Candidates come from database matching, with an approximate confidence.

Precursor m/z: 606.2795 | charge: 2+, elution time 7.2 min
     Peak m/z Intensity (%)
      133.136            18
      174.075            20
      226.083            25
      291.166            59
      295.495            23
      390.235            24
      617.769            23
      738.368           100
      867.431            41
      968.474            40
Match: ENTEGGYAVGSK
Certainty: 90%
Next best: none found
PTMs: none
Elemental formula: C50H78N14O21
Matched intensity: 77%
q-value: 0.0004
Species: Eubacterium maltosivorans
Order taken from the database: E1-N2, G5-A8, G10-K12
Ion assignments: {"b2-H2O": 226.083, "y3": 291.166, "y4": 390.235, "y8": 738.368, "y9": 867.431, "y10": 968.474}

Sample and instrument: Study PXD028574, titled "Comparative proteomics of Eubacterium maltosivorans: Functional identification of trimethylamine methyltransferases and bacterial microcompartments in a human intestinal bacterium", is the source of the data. Sample origin: Eubacterium maltosivorans. Sample conditions: material: cells; medium: basal medium with 2.5 g/L peptone and 2.5 g/L yeast extract; treatment: betaine; dose: 20 mM; time: late exponential phase. The proteins underwent trypsin digestion. Tandem mass spectra were obtained on Orbitrap Exploris 480 by means of HCD fragmentation.